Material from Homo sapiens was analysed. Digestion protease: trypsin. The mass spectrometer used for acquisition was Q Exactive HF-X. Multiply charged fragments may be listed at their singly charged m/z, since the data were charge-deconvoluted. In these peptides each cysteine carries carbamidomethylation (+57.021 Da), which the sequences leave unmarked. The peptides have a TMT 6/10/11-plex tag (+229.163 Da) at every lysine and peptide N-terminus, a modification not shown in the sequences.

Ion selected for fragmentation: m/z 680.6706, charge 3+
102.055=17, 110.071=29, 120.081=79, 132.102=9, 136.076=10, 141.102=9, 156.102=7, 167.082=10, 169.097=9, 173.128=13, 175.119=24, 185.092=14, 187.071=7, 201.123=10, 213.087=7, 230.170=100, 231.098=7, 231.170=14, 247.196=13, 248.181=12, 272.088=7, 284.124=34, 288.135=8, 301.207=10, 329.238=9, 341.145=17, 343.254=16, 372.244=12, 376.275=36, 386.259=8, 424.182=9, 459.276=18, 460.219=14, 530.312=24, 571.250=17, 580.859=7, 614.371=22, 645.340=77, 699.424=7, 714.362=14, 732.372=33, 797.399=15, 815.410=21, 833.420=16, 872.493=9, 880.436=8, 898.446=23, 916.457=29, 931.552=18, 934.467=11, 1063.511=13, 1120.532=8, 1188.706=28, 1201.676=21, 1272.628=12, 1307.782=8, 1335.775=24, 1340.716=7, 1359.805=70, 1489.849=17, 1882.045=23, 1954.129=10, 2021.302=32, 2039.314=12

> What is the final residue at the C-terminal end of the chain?
Leucine or isoleucine, i.e. L/I.

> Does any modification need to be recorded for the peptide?
Nope.

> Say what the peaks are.
mz,ion
132.102,y1+
231.170,y2+
301.207,b1+
372.244,b2+
459.276,b3+
530.312,b4+
645.340,b5+
732.372,b6+
833.420,b7+
934.467,b8+
1063.511,b9+
1120.532,b10+
714.362,b6-H2O+
815.410,b7-H2O+
916.457,b8-H2O+
284.124,int PAD
341.145,int PADG
102.055,imm(E)
120.081,imm(F)
230.170,whole tag

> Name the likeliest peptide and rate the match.
AASADSTTEGTPADGFTVL
Certainty: almost certain

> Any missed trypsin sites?
No site was missed.

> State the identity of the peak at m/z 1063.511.
That's b9+ at m/z 1063.511, in other words the first 9 residues (AASADSTTE), charge 1+.

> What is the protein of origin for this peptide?
Core histone macro-H2A.1 (MACROH2A1, O75367), residues 168 to 186.

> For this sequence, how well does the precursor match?
Theoretical m/z = 680.6705, thus error = +0.1 ppm.